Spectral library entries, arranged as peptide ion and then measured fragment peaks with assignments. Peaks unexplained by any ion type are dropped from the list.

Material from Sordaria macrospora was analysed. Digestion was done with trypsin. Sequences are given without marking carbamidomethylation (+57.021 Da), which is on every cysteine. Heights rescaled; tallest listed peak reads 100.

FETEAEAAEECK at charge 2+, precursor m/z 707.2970
120.081  90 F immonium,
129.102  16 y(1)-H2O,
130.086  4 y(1)-NH3,
147.113  9 y(1),
201.087  13 EA internal,
203.102  20 ET-CO internal,
213.086  13 ET-H2O internal,
231.096  26 ET internal,
249.123  100 a(2),
272.124  3 AEA internal,
277.117  74 b(2),
284.123  6 TEA-H2O internal,
302.134  12 TEA internal,
307.142  43 y(2),
312.118  3 EAE-H2O internal,
330.130  6 EAE internal,
360.154  17 b(3)-H2O,
378.165  16 b(3),
401.164  6 EAEA internal,
418.175  18 y(3)-H2O,
431.178  6 ETEA internal,
436.185  21 y(3),
489.197  9 b(4)-H2O,
547.217  9 y(4)-H2O,
560.229  9 b(5)-H2O,
565.227  26 y(4),
578.238  2 b(5),
636.262  36 y(5),
689.280  5 b(6)-H2O,
818.336  12 y(7)-H2O,
836.343  51 y(7),
907.381  92 y(8),
1036.422  37 y(9),
1119.469  5 y(10)-H2O,
1137.471  82 y(10),
1266.503  3 y(11)
Chance of being right: 99%

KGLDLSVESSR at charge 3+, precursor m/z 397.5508
84.045  9 E-H2O immonium,
84.081  14 K-NH3 immonium,
86.097  24 L/I immonium,
102.055  13 E immonium,
112.087  2 R-NH3 immonium,
141.102  1 b(3)-H2O^2,
158.092  6 y(1)-NH3,
159.112  9 SV-CO internal,
171.113  2 GL internal,
173.128  2 LS-CO internal,
175.119  17 y(1),
187.107  2 SV internal,
201.123  6 LS internal,
229.117  5 LD internal,
245.123  5 y(2)-NH3,
262.150  9 y(2),
286.139  5 GLD internal,
298.673  1 b(6)-H2O^2,
299.206  4 b(3),
331.172  2 y(3)-H2O,
332.155  1 y(3)-NH3,
349.183  52 y(3),
399.224  4 GLDL internal,
414.235  21 b(4),
460.214  24 y(4)-H2O,
461.203  3 y(4)-NH3,
478.225  100 y(4),
499.321  4 a(5),
509.308  3 b(5)-H2O,
527.317  20 b(5),
577.294  28 y(5),
586.355  5 a(6),
596.340  26 b(6)-H2O,
614.350  34 b(6),
646.311  1 y(6)-H2O,
664.323  6 y(6),
695.405  2 b(7)-H2O,
713.421  8 b(7)
Chance of being right: 99%